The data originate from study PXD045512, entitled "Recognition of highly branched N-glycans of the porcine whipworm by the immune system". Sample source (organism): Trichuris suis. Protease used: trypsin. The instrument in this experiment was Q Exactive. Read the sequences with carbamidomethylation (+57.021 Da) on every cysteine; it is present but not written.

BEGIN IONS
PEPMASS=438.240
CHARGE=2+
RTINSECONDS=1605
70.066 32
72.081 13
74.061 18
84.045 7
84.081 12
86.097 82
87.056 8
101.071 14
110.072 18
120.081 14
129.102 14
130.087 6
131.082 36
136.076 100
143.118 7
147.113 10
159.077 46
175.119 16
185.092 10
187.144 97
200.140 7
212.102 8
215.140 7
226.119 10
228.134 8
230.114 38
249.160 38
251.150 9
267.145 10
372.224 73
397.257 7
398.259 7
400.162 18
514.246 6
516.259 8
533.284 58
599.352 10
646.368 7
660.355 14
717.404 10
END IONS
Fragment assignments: 175.12 -> y1 +R, 533.28 -> y4 +PNF, 267.15 -> y4^2+, 646.37 -> y5 +L, 717.40 -> y6 +A, 159.08 -> b2 +SA, 230.11 -> b3 +A, 516.26 -> y4-NH3, 212.10 -> b3-H2O, 131.08 -> a2, 70.07 -> Imm-P, 86.10 -> Imm-L/I, 87.06 -> Imm-N, 120.08 -> Imm-F
Likeliest peptide: SAALPNFR
Confidence in the match: very strong, 99%
Calculated mass: 874.4661 Da
Bond coverage: 4 of 7
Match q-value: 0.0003
Protein: Uncharacterized protein (M513_04300, A0A085NQJ2)
Residues: 268-275
Species: Trichuris suis